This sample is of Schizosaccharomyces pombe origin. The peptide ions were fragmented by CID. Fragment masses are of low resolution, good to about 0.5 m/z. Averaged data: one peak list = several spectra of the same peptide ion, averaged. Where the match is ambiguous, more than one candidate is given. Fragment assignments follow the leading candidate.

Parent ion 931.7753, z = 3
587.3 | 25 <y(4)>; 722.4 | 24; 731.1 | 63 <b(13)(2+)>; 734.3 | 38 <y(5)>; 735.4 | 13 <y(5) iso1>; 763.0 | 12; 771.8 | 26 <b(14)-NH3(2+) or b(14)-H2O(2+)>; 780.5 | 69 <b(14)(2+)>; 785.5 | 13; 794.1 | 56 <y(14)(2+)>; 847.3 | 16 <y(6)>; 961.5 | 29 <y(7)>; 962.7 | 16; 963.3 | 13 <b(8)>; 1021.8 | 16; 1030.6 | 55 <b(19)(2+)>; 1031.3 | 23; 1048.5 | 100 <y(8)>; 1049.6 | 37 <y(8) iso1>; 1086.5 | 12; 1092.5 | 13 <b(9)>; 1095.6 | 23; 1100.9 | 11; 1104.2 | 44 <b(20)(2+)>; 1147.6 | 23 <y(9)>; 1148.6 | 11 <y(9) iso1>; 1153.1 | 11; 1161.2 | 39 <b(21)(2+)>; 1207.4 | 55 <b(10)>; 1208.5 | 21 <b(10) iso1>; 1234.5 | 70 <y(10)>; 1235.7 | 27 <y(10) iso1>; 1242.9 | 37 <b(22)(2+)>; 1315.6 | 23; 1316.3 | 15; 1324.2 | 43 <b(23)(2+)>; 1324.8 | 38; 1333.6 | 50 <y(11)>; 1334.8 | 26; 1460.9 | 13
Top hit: NNRDYTAQEDPGVVSVSNIFNYYK (confident)
Modifications: none
Chemical formula: C123H181N33O42
Intensity explained: 78%
Bonds covered: 14 of 23
Species: Schizosaccharomyces pombe
Stretches of unproven order: N1-Q8, P11-V13